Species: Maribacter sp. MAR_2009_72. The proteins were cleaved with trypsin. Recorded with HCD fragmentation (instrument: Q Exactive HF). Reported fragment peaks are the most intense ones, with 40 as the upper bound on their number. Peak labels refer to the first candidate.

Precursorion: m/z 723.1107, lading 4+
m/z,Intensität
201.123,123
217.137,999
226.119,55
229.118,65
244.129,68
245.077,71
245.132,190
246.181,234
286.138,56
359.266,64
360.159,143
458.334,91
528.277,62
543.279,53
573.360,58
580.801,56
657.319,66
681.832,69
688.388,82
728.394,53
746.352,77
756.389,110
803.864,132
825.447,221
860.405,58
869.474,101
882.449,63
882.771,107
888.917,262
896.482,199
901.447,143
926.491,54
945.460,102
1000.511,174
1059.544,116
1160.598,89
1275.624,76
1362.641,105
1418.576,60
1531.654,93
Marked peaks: y2 +VK 246.181, y3 +I 359.266, y4 +V 458.334, y5 +D 573.360, y6 +D 688.388, y7 +H 825.447, y8 +A 896.482, y9 +Y 1059.544, y10 +T 1160.598, y10++ 580.801, y11 +D 1275.624, y12 +S 1362.641, y12++ 681.832, y13++ +E 746.352, y14++ +D 803.864, y15++ +L 860.405, y16++ +G 888.917, y17++ +L 945.460, b2 +MI 245.132, b3 +D 360.159, b8 901.447, b9 +V 1000.511, a2 217.137, int. ID-CO 201.123, int. ID 229.118, int. DK 244.129, int. DE 245.077, int. GLD 286.138
Top candidate: MIDIDKANVLGLDESDTYAHDDVIVK
Estimated confidence: 99%
PTMs: none; Share of listed intensity explained: 82%; Bonds covered: 19 of 25; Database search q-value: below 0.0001; Neutral mass: 2888.414 Da